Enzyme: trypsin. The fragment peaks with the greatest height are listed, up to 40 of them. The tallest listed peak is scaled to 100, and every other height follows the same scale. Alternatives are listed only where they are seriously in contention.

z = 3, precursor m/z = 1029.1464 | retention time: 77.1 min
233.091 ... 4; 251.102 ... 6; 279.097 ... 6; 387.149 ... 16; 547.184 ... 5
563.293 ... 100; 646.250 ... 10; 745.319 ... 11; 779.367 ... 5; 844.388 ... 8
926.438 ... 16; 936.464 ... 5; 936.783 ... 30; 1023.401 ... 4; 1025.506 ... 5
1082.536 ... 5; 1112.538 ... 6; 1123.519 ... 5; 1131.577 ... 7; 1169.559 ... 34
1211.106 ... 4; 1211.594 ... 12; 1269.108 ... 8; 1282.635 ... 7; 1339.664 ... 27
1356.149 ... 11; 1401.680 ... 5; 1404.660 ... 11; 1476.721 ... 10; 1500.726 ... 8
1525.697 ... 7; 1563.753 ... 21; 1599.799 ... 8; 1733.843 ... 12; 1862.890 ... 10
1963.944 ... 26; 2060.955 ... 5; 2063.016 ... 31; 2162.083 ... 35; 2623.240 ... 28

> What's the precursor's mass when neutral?
3084.417 Da. Working: subtract the proton mass 1.00728 from the m/z, then multiply by 3.

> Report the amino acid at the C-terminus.
Arginine [R].

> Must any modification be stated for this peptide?
Yes: carbamidomethylation on C7.

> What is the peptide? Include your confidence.
YDPSSDC[Carbamidomethyl]VVVTEGISHGIGSVFTDPQYR, 99%

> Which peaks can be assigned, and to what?
a2 (251.102); b2 (279.097); internal DPSS (387.149); internal PSSDC[Carbamidomethyl] (547.184); y4 (563.293); internal PSSDC[Carbamidomethyl]V (646.250); y6 (779.367); y7 (926.438); b9 (1023.401); y8 (1025.506); y9 (1112.538); y10 (1169.559); y22²⁺ (1211.106); y11 (1282.635); y12 (1339.664); y13 (1476.721); y14 (1563.753); y16 (1733.843); y17 (1862.890); y18 (1963.944); y19 (2063.016); y20 (2162.083); y24 (2623.240)

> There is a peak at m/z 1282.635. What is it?
The peak at m/z 1282.635 is assigned to y11, which represents the last 11 residues (IGSVFTDPQYR), charge 1+.

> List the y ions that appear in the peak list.
y4, y6, y7, y8, y9, y10, y11, y12, y13, y14, y16, y17, y18, y19, y20, y22 and y24.

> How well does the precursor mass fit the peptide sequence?
Taking 1029.1451 as the calculated m/z, the error equals +1.3 ppm.

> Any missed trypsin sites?
No missed cleavages.